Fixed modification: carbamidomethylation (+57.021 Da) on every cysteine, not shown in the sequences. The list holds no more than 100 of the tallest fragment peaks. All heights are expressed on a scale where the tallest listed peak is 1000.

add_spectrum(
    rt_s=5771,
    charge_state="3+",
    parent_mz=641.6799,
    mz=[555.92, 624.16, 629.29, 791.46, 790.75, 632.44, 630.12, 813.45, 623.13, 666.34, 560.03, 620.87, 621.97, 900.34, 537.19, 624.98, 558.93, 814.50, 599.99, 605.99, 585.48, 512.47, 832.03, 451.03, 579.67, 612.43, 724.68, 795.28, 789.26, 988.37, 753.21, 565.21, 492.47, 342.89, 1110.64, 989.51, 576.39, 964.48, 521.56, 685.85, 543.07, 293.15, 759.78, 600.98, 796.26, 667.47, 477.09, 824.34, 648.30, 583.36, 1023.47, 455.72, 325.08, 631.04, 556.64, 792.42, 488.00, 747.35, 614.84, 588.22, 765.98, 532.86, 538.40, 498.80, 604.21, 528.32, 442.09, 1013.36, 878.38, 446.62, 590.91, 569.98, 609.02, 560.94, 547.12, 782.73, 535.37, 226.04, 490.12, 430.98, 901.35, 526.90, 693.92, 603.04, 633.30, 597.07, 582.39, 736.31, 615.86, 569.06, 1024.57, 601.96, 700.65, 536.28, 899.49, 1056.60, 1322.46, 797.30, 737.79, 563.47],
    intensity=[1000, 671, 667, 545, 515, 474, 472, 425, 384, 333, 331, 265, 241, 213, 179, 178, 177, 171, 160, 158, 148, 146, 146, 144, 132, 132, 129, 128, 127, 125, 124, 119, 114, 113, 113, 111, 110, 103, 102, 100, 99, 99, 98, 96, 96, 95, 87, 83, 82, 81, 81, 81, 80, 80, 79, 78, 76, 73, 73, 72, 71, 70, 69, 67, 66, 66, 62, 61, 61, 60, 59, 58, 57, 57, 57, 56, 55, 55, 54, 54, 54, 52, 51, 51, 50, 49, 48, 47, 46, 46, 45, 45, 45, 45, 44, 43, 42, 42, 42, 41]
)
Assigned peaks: 226.04 -> b2-H2O; 325.08 -> b3-H2O; 446.62 -> b8-H2O^2+; 455.72 -> b8^2+; 512.47 -> b9^2+; 537.19 -> y4; 555.92 -> y9^2+; 624.16 -> y5; 624.98 -> y5 isotope; 629.29 -> y10^2+; 648.30 -> b6-H2O; 666.34 -> b6; 667.47 -> b6 isotope; 685.85 -> y11^2+; 693.92 -> b12^2+; 736.31 -> y6-NH3; 753.21 -> y6; 790.75 -> y13^2+; 795.28 -> b7-H2O; 813.45 -> b7; 814.50 -> b7 isotope; 900.34 -> y7; 901.35 -> y7 isotope; 1013.36 -> y8; 1023.47 -> b9; 1024.57 -> b9 isotope; 1110.64 -> y9
Top candidate: ENVPLLFPIFESYLNK (99%)
Modifications: none
Molecular formula: C93H139N19O25
Monoisotopic mass: 1922.0190 Da
Error: -0.6 ppm
Share of listed intensity explained: 42%
Measured neutral mass: 1922.018 Da
Residues whose order the peaks leave open: E1-V3, P4-L5, Y13-K16

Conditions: Protease for the digest: trypsin. Acquired with CID fragmentation. Fragment tolerance: 0.5 m/z.